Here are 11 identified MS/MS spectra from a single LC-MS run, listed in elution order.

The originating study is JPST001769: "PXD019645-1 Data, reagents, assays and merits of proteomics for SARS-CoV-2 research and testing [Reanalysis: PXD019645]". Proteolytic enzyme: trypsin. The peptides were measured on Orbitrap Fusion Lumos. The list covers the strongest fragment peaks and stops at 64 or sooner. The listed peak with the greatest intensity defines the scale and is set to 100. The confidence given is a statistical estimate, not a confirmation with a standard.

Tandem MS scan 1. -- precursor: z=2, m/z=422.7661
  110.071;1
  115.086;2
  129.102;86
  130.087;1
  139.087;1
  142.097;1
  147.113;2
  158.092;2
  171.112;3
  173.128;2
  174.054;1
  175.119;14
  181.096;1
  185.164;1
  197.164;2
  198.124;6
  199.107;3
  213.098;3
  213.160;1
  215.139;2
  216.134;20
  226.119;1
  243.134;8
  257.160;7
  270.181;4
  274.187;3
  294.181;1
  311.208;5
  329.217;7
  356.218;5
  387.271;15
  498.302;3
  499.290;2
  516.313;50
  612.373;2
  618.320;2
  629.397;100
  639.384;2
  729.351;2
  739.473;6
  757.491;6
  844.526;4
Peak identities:
| m/z | ion |
|---|---|
| 158.092 | y1-17 |
| 175.119 | y1 |
| 185.164 | int(IV-28) |
| 198.124 | b2-18 |
| 199.107 | b2-17 |
| 213.160 | int(IV) |
| 215.139 | int(IE-28) |
| 216.134 | b2 |
| 243.134 | int(IE) |
| 257.160 | y2-17 |
| 274.187 | y2 |
| 311.208 | b3-18 |
| 329.217 | b3 |
| 356.218 | int(IEI) |
| 387.271 | y3 |
| 498.302 | y4-18 |
| 499.290 | y4-17 |
| 516.313 | y4 |
| 612.373 | y5-17 |
| 629.397 | y5 |
| 757.491 | y6 |
| 844.526 | prec |
Sequences that fit:
#1 SKIEIVR (prob. 99%)

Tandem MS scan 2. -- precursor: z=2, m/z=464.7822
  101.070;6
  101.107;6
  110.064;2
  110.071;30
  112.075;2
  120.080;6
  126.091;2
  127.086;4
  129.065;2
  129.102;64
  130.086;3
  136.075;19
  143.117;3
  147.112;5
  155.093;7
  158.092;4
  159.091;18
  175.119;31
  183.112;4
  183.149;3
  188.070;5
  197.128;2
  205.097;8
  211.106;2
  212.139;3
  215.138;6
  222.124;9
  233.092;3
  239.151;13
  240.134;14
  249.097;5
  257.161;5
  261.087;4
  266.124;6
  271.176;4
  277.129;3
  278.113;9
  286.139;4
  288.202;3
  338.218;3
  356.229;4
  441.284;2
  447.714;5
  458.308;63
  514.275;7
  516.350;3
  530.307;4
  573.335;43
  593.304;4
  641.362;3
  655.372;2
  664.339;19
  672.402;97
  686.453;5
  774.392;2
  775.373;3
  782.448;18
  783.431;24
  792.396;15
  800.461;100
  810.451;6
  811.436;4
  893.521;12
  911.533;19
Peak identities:
| m/z | ion |
|---|---|
| 101.070 | imm Q |
| 101.107 | a1 |
| 158.092 | y1-17 |
| 175.119 | y1 |
| 239.151 | b2-18 |
| 240.134 | b2-17 |
| 257.161 | b2 |
| 271.176 | y2-17 |
| 286.139 | int(DGL) |
| 288.202 | y2 |
| 338.218 | b3-18 |
| 356.229 | b3 |
| 441.284 | y4-17 |
| 458.308 | y4 |
| 573.335 | y5 |
| 641.362 | b6 |
| 655.372 | y6-17 |
| 672.402 | y6 |
| 782.448 | y7-18 |
| 783.431 | y7-17 |
| 800.461 | y7 |
Sequences that fit:
#1 KQVDGLIR (prob. 99%)

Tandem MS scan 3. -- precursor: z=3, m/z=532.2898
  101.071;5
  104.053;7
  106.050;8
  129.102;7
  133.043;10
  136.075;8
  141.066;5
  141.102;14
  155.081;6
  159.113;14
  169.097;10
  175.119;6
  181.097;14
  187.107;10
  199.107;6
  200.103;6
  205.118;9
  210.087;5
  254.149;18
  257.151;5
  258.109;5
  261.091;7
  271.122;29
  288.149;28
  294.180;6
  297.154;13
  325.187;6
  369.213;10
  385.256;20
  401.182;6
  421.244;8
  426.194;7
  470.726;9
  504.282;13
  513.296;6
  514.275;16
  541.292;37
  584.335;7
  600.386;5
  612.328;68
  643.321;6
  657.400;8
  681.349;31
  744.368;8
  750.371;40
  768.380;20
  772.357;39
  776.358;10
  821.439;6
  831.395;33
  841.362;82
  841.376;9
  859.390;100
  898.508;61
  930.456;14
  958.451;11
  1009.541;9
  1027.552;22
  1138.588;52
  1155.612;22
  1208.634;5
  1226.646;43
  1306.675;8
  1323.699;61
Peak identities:
| m/z | ion |
|---|---|
| 101.071 | imm Q |
| 141.066 | b2-18 |
| 175.119 | y1 |
| 254.149 | b3-18 |
| 297.154 | int(PAQ) |
| 369.213 | b4 |
| 385.256 | y3 |
| 421.244 | y8^2 |
| 426.194 | int(PAQE) |
| 514.275 | y10^2 |
| 600.386 | y5 |
| 657.400 | y6 |
| 898.508 | y9 |
| 1009.541 | y10-18 |
| 1027.552 | y10 |
| 1138.588 | y11-17 |
| 1155.612 | y11 |
| 1208.634 | y12-18 |
| 1226.646 | y12 |
| 1306.675 | y13-17 |
| 1323.699 | y13 |
Sequences that fit:
#1 GTLPAQEGPSGSKPLR (prob. 99%)

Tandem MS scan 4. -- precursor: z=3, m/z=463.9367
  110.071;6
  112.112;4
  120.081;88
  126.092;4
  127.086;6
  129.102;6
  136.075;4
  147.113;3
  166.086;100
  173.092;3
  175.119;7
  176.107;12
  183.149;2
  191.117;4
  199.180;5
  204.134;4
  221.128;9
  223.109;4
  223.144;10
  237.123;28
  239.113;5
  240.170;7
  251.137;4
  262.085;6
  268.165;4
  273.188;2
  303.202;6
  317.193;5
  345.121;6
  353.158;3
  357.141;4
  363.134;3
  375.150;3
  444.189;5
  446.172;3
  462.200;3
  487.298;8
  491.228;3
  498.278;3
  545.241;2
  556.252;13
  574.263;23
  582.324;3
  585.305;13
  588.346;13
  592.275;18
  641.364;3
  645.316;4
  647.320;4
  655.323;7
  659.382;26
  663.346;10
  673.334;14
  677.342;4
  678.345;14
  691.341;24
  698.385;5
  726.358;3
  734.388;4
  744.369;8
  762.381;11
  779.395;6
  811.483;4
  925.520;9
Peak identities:
| m/z | ion |
|---|---|
| 110.071 | imm H |
| 175.119 | y1 |
| 199.180 | a2 |
| 498.278 | y4 |
| 582.324 | y10^2 |
| 585.305 | y5 |
| 698.385 | y6 |
| 811.483 | y7 |
| 925.520 | y8 |
Sequences that fit:
#1 LLTHNLLSSHVR (prob. 90%)

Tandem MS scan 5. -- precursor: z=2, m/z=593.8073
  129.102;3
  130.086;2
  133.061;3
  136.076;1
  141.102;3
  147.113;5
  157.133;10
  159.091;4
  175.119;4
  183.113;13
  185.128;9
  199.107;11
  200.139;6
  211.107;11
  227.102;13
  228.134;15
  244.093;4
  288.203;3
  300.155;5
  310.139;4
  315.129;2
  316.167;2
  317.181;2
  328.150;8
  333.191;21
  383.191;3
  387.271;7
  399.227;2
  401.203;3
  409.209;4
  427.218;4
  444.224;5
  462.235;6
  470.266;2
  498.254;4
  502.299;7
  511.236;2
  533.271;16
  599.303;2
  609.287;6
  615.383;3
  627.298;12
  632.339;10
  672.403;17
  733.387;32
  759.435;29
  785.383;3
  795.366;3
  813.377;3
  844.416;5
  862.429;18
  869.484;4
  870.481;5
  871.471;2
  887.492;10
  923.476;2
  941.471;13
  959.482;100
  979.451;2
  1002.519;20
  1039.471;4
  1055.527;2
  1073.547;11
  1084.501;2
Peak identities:
| m/z | ion |
|---|---|
| 129.102 | y1-18 |
| 130.086 | y1-17 |
| 147.113 | y1 |
| 159.091 | imm W |
| 199.107 | int(PE-28) |
| 200.139 | a2 |
| 211.107 | b2-17 |
| 227.102 | int(PE) |
| 228.134 | b2 |
| 300.155 | int(VAE) |
| 310.139 | int(PET-18) |
| 316.167 | y2-17 |
| 328.150 | int(PET) |
| 333.191 | y2 |
| 401.203 | int(ETVA) |
| 427.218 | int(PETV) |
| 444.224 | y3-18 |
| 462.235 | y3 |
| 498.254 | int(PETVA) |
| 533.271 | y4 |
| 627.298 | int(PETVAE) |
| 632.339 | y5 |
| 733.387 | y6 |
| 844.416 | y7-18 |
| 862.429 | y7 |
| 941.471 | y8-18 |
| 959.482 | y8 |
Sequences that fit:
#1 INPETVAEWK (prob. 99%)

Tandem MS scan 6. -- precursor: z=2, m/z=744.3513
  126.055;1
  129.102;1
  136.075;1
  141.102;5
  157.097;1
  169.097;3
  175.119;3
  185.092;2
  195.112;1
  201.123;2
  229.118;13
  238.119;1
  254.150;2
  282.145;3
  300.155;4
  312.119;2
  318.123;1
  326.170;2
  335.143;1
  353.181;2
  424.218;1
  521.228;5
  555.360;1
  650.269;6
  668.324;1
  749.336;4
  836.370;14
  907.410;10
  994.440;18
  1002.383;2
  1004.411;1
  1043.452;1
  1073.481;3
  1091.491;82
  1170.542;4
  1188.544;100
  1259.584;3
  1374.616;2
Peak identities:
| m/z | ion |
|---|---|
| 141.102 | int(AP-28) |
| 157.097 | int(PS-28) |
| 169.097 | int(AP) |
| 175.119 | y1 |
| 185.092 | int(PS) |
| 195.112 | int(PP) |
| 201.123 | a2 |
| 229.118 | b2 |
| 282.145 | b3-18 |
| 300.155 | b3 |
| 318.123 | y2-17 |
| 353.181 | int(APPS) |
| 521.228 | y3 |
| 650.269 | y4 |
| 749.336 | y5 |
| 836.370 | y6 |
| 907.410 | y7 |
| 994.440 | y8 |
| 1073.481 | y9-18 |
| 1091.491 | y9 |
| 1170.542 | y10-18 |
| 1188.544 | y10 |
| 1259.584 | y11 |
| 1374.616 | y12 |
Sequences that fit:
#1 IDAPPSASVEWC(+57.02)R (prob. 99%)

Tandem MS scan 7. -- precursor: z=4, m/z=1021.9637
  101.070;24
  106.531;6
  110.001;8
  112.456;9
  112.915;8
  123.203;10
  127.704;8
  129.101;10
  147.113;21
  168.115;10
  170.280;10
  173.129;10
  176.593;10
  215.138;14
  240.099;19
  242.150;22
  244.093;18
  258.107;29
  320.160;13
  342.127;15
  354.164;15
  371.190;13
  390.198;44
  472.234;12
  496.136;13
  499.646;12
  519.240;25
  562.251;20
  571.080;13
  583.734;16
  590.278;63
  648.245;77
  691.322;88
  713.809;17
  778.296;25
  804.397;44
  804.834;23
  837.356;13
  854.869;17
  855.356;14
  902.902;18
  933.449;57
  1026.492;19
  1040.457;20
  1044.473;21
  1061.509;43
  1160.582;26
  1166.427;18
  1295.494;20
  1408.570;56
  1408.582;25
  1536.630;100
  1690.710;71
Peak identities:
| m/z | ion |
|---|---|
| 101.070 | imm Q |
| 129.101 | y1-18 |
| 147.113 | y1 |
| 215.138 | int(TL) |
| 240.099 | int(QE-18) |
| 242.150 | int(LQ) |
| 244.093 | int(EN) |
| 258.107 | int(QE) |
| 371.190 | int(ELQ) |
| 390.198 | y3 |
| 519.240 | y4 |
| 583.734 | b10^2 |
| 590.278 | y5 |
| 648.245 | b11^2 |
| 691.322 | y6 |
| 778.296 | b6 |
| 804.397 | y7 |
| 854.869 | b15^2 |
| 902.902 | b16-17^2 |
| 933.449 | y8 |
| 1044.473 | y9-17 |
| 1061.509 | y9 |
| 1160.582 | y10 |
| 1295.494 | b11 |
| 1408.582 | b12 |
| 1536.630 | b13 |
| 1690.710 | b15-18 |
Sequences that fit:
#1 MEENHHSTAEELQATLQELSDQQQM(+15.99)VQELTAENEK (prob. 90%)

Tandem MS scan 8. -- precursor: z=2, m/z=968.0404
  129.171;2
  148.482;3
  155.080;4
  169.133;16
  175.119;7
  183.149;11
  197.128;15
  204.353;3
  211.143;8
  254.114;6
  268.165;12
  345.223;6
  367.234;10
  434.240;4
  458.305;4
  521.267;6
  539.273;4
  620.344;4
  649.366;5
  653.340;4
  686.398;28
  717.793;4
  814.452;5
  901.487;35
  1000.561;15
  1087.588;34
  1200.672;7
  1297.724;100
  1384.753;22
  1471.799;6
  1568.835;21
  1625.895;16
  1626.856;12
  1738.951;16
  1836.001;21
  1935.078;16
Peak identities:
| m/z | ion |
|---|---|
| 155.080 | int(GP) |
| 169.133 | a2 |
| 175.119 | y1 |
| 183.149 | int(PL-28) |
| 197.128 | b2 |
| 211.143 | int(PL) |
| 268.165 | int(PLG) |
| 345.223 | y3 |
| 367.234 | b4 |
| 458.305 | y4 |
| 620.344 | b7-18 |
| 649.366 | y12^2 |
| 686.398 | y6 |
| 814.452 | y7 |
| 901.487 | y8 |
| 1000.561 | y9 |
| 1087.588 | y10 |
| 1200.672 | y11 |
| 1297.724 | y12 |
| 1384.753 | y13 |
| 1471.799 | y14 |
| 1568.835 | y15 |
| 1738.951 | y17 |
| 1836.001 | y18 |
| 1935.078 | prec |
Sequences that fit:
#1 VPLGPSSPLSVSQPMLGIR (prob. 99%)

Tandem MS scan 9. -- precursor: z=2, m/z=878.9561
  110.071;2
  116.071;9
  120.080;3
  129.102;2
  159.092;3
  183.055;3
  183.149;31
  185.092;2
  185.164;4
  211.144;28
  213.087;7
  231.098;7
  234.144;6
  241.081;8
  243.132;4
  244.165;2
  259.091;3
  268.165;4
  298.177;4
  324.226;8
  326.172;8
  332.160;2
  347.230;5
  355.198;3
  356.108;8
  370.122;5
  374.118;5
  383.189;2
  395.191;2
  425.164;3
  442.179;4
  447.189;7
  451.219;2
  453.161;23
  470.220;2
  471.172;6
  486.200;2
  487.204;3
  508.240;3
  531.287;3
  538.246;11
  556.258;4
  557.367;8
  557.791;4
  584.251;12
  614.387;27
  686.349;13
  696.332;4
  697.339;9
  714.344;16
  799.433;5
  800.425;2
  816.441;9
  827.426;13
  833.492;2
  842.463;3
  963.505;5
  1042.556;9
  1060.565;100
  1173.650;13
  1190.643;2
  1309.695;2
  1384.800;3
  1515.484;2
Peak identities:
| m/z | ion |
|---|---|
| 120.080 | imm F |
| 129.102 | y1-18 |
| 183.149 | int(PI-28) |
| 185.092 | int(DP-28) |
| 211.144 | int(PI) |
| 213.087 | int(DP) |
| 231.098 | a2 |
| 234.144 | y2 |
| 241.081 | b2-18 |
| 259.091 | b2 |
| 268.165 | int(GPI) |
| 324.226 | int(PII) |
| 326.172 | int(DPI) |
| 332.160 | int(PFS) |
| 347.230 | y3 |
| 356.108 | b3-18 |
| 374.118 | b3 |
| 383.189 | int(DGPI) |
| 447.189 | int(PFSD) |
| 453.161 | b4-18 |
| 471.172 | b4 |
| 556.258 | a5 |
| 557.367 | y5 |
| 584.251 | b5 |
| 614.387 | y6 |
| 697.339 | b6 |
| 816.441 | y8 |
| 963.505 | y9 |
| 1042.556 | y10-18 |
| 1060.565 | y10 |
| 1173.650 | y11 |
Sequences that fit:
#1 EEDPIIPFSDGPIISK (prob. 99%)

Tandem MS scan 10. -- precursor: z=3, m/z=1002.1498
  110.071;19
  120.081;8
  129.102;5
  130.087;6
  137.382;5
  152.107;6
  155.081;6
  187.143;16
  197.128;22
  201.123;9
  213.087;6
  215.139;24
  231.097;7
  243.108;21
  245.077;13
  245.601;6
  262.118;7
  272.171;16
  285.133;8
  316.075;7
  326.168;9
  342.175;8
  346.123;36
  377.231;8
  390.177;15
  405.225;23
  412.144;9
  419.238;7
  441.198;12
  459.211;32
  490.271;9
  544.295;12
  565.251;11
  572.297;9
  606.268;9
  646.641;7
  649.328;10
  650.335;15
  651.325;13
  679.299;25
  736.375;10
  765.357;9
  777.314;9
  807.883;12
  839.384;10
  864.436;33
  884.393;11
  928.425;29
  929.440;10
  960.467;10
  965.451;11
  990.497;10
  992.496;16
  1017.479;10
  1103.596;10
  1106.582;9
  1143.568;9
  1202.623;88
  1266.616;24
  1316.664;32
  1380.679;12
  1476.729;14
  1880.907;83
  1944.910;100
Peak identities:
| m/z | ion |
|---|---|
| 110.071 | imm H |
| 120.081 | imm F |
| 187.143 | a2 |
| 197.128 | b2-18 |
| 215.139 | b2 |
| 272.171 | y2 |
| 326.168 | b3-18 |
| 342.175 | int(NQV) |
| 346.123 | int(TED) |
| 390.177 | int(FNQ) |
| 405.225 | int(PGIH) |
| 419.238 | y3 |
| 441.198 | b4-18 |
| 459.211 | b4 |
| 490.271 | y4 |
| 544.295 | a5 |
| 565.251 | int(PGIHC(+57.02)) |
| 572.297 | b5 |
| 679.299 | int(PGIHC(+57.02)N) |
| 736.375 | y6-64 |
| 839.384 | y14^2 |
| 864.436 | y8-64 |
| 928.425 | y8 |
| 992.496 | y9-64 |
| 1143.568 | y20^2 |
| 1202.623 | y11-64 |
| 1266.616 | y11 |
| 1316.664 | y12-64 |
| 1380.679 | y12 |
| 1944.910 | y17 |
Sequences that fit:
#1 LTEDLFNQVPGIHC(+57.02)NPLQGAM(+15.99)YAFPR (prob. 90%)

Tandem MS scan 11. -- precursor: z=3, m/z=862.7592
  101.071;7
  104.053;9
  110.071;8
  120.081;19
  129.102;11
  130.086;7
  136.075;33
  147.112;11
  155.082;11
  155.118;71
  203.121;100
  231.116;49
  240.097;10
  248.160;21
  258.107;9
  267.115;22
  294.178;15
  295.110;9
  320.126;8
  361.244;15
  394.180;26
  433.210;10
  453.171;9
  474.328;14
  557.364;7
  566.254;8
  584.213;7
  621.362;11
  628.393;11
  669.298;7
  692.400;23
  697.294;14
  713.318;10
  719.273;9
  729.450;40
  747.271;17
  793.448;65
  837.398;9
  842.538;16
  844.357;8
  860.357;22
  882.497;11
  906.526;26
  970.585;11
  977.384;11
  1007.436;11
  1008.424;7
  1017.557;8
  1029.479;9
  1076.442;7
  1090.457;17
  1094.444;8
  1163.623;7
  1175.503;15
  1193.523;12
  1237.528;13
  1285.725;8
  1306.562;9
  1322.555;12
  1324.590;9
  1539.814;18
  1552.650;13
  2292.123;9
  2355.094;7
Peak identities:
| m/z | ion |
|---|---|
| 101.071 | imm Q |
| 104.053 | imm M |
| 110.071 | imm H |
| 120.081 | imm F |
| 129.102 | y1-18 |
| 130.086 | y1-17 |
| 136.075 | imm Y |
| 147.112 | y1 |
| 203.121 | a2 |
| 231.116 | b2 |
| 240.097 | int(EQ-18) |
| 248.160 | y2 |
| 258.107 | int(EQ) |
| 267.115 | int(MY-28) |
| 295.110 | int(MY) |
| 320.126 | int(TAM(+15.99)) |
| 361.244 | y3 |
| 394.180 | b3 |
| 433.210 | int(ITAM(+15.99)) |
| 453.171 | int(GEEH) |
| 474.328 | y4 |
| 557.364 | y5-64 |
| 621.362 | y5 |
| 692.400 | y6 |
| 729.450 | y7-64 |
| 793.448 | y7 |
| 842.538 | y8-64 |
| 906.526 | y8 |
| 970.585 | y9-64 |
| 977.384 | b8 |
| 1017.557 | y9-17 |
| 1090.457 | b9 |
| 1163.623 | y10 |
| 1237.528 | b10 |
| 1285.725 | y12-64 |
| 1306.562 | b11-18 |
Sequences that fit:
#1 VMYMGEEHLFSVEQITAM(+15.99)LLTK (prob. 99%)